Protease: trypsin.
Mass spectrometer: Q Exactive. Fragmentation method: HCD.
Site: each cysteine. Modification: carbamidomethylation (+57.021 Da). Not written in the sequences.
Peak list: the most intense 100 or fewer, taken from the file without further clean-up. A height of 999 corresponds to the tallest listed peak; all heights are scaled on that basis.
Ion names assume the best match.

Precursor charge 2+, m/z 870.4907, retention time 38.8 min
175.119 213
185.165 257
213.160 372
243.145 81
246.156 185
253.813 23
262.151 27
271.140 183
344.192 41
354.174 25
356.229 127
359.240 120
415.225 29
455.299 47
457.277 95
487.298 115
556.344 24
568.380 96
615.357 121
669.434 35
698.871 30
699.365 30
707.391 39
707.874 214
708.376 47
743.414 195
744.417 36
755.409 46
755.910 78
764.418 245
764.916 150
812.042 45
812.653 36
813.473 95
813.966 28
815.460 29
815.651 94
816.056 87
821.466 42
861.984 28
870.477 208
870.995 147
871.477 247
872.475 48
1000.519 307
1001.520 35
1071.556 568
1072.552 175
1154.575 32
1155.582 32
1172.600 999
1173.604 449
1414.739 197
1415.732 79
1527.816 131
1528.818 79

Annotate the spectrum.
175.119: y1
185.165: a2
213.160: b2
246.156: y2
344.192: internal-K[GG]T
356.229: internal-LK[GG]
359.240: y3
455.299: internal-VLK[GG]
457.277: internal-LK[GG]T
487.298: y4
556.344: internal-VLK[GG]T
568.380: b4
615.357: y5
669.434: b5
698.871: y11-H2O²⁺
699.365: y11-NH3²⁺
707.874: y11²⁺
708.376: y11²⁺ 13C
743.414: y6
744.417: y6 13C
755.409: y12-H2O²⁺
755.910: y12-NH3²⁺
764.418: y12²⁺
764.916: y12²⁺ 13C
861.984: precursor-NH3²⁺
1000.519: y8
1001.520: y8 13C
1071.556: y9
1072.552: y9 13C
1172.600: y10
1173.604: y10 13C
1414.739: y11
1415.732: y11 13C
1527.816: y12
1528.818: y12 13C

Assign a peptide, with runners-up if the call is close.
LVLK[GG]TAEQQQQLAR (0.99)

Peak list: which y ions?
y1, y2, y3, y4, y5, y6, y8, y9, y10, y11 and y12.

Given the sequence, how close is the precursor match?
Theory gives m/z 870.4918; the error is then -1.2 ppm.